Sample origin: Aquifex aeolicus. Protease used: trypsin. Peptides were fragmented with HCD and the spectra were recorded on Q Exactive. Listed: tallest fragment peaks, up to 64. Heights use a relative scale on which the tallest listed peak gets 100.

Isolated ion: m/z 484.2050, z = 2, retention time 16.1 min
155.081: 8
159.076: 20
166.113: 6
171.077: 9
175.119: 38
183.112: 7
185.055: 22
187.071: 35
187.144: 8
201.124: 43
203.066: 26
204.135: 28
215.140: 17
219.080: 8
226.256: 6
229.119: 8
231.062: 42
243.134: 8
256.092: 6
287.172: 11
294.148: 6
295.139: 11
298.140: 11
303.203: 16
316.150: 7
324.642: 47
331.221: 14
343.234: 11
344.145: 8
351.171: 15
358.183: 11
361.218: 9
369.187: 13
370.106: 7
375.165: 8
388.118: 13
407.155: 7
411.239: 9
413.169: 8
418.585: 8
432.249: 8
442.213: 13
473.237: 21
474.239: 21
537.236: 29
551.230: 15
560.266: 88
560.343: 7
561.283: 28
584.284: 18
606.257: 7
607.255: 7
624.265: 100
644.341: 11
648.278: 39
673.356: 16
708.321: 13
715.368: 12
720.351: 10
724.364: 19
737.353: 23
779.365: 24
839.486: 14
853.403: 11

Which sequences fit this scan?
DDISGEGM(ox)K (confidence 99%)

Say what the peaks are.
a2 (203.066) | b2 (231.062) | y3-CH4SO (287.172) | y2 (294.148) | a3 (316.150) | b3 (344.145) | y3 (351.171) | b4-H2O (413.169) | y5-CH4SO (473.237) | y5 (537.236) | y6-CH4SO (560.266) | y6-H2O (606.257) | y6 (624.265) | y7-CH4SO (673.356) | y7 (737.353)

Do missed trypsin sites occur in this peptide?
None.

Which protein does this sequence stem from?
Probable transaldolase (tal, O66520), residues 134 to 142.

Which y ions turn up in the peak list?
y2, y3, y5, y6 and y7.

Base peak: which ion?
Identity of m/z 624.265: y6 - the last 6 residues (SGEGMK), charge 1+.